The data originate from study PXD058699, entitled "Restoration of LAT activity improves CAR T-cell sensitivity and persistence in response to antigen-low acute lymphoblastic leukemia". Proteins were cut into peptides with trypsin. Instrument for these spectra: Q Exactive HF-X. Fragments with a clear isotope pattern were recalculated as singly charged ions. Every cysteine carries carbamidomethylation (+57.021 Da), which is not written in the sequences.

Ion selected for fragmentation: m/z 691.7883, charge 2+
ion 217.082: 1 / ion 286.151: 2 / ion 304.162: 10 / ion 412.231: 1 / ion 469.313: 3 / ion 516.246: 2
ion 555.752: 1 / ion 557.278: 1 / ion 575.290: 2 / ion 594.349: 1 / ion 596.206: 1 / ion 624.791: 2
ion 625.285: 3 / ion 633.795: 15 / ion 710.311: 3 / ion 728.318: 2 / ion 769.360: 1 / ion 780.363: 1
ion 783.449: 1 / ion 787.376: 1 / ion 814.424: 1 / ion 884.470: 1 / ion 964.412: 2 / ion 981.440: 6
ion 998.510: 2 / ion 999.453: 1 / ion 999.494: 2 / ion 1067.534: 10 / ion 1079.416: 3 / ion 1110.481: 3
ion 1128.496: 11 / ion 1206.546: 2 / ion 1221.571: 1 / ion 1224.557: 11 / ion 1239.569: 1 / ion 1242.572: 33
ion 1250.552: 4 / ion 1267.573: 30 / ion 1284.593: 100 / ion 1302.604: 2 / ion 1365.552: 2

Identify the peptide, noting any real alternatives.
RT(ph)EEPDRDER
Conf.: 99%

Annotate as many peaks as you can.
286.151 [y(2)-H2O], 304.162 [y(2)], 557.278 [y(4)-H2O], 575.290 [y(4)], 596.206 [b(4)], 710.311 [b(6)-H3PO4], 769.360 [y(6)-H2O], 787.376 [y(6)], 981.440 [b(8)-H3PO4], 1079.416 [b(8)], 1110.481 [b(9)-H3PO4], 1128.496 [y(9)-H3PO4]

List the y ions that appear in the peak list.
y2, y4 and y6.

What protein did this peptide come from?
Luc7-like protein 3 (LUC7L3, O95232), residues 237 to 246.

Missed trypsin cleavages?
2, C-terminal to R1 and R7.